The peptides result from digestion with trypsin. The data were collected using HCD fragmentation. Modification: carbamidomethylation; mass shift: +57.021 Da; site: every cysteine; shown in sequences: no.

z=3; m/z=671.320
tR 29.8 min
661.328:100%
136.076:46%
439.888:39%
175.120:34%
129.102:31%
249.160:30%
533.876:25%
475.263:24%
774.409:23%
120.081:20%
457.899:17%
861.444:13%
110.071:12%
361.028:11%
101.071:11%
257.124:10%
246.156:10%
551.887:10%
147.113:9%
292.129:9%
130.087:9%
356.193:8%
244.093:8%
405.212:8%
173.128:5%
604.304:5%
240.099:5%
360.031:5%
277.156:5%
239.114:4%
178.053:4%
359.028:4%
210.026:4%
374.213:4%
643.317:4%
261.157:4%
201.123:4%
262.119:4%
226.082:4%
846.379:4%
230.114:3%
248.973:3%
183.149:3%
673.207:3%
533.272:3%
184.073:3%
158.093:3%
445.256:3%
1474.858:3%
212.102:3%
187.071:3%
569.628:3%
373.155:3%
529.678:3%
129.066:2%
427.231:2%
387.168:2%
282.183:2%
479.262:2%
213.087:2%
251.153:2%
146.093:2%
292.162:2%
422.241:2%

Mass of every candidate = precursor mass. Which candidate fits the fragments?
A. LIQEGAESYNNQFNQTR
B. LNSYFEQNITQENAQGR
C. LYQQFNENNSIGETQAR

LYQQFNENNSIGETQAR, labeled C. A count of matched b and y ions gives 1 for A, 1 for B and 11 for C.

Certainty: 99%
What each peak is: y1 at 175.120, y2 at 246.156, y3 at 374.213, y4 at 475.263, y5 at 604.304, y6 at 661.328, y7 at 774.409, y8 at 861.444, b2 at 277.156, b3 at 405.212, b4 at 533.272, y1-NH3 at 158.093, y6-H2O at 643.317, a2 at 249.160, int. SI-CO at 173.128, int. GE at 187.071, int. SI at 201.123, int. TQ-H2O at 212.102, int. NE-H2O at 226.082, int. TQ at 230.114, int. NE at 244.093, int. QQ at 257.124, int. FN at 262.119, int. YQ at 292.129, imm Q at 101.071, imm F at 120.081, imm Y at 136.076